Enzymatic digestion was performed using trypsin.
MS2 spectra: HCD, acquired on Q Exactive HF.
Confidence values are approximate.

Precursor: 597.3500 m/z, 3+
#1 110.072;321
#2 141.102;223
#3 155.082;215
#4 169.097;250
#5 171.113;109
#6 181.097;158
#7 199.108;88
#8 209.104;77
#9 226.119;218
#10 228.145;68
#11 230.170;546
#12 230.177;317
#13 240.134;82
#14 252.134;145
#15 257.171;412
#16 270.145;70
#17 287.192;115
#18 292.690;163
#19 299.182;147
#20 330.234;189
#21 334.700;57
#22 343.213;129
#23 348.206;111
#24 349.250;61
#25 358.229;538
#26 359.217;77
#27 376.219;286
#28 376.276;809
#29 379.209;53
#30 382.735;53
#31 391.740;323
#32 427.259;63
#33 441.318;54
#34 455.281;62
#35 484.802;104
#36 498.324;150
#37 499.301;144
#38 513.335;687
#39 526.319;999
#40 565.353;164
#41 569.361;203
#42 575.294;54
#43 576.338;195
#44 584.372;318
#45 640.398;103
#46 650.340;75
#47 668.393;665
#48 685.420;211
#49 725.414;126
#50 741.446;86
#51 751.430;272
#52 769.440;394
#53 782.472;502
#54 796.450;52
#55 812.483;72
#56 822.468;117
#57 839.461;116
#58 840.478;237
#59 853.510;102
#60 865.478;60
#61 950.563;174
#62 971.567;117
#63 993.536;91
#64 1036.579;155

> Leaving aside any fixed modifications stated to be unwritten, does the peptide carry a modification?
Yes, the peptide is modified: a TMT 6/10/11-plex tag on the N-terminus and a TMT 6/10/11-plex tag on K15.

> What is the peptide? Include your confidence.
[+229.1629]-GAPAAATAPAPTAHK[+229.1629]
Conf.: 99%

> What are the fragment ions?
110.072 is Imm-H, 141.102 is internal-AP-CO, 169.097 is internal-AP, 171.113 is internal-PT-CO, 181.097 is internal-PT-H2O, 199.108 is internal-PT, 209.104 is internal-AH, 230.170 is cleaved tag, 240.134 is internal-APA, 252.134 is internal-TAP-H2O, 257.171 is y2^2, 270.145 is internal-TAP, 287.192 is b1, 292.690 is y3^2, 330.234 is a2, 334.700 is y4-NH3^2, 343.213 is y4^2, 358.229 is b2, 376.276 is y1, 382.735 is y5-H2O^2, 391.740 is y5^2, 427.259 is y6^2, 455.281 is b3, 498.324 is a4, 513.335 is y2, 526.319 is b4, 575.294 is internal-PAPTAH, 584.372 is y3, 640.398 is a6, 668.393 is b6, 685.420 is y4, 741.446 is a7, 751.430 is b7-H2O, 769.440 is b7, 782.472 is y5, 812.483 is a8, 822.468 is b8-H2O, 840.478 is b8, 853.510 is y6, 950.563 is y7

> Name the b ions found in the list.
b1, b2, b3, b4, b6, b7 and b8.

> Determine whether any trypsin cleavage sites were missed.
No missed cleavages.

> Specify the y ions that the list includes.
y1, y2, y3, y4, y5, y6 and y7.

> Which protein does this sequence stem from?
Histone H1.10 (H1-10, Q92522), residues 129 to 143.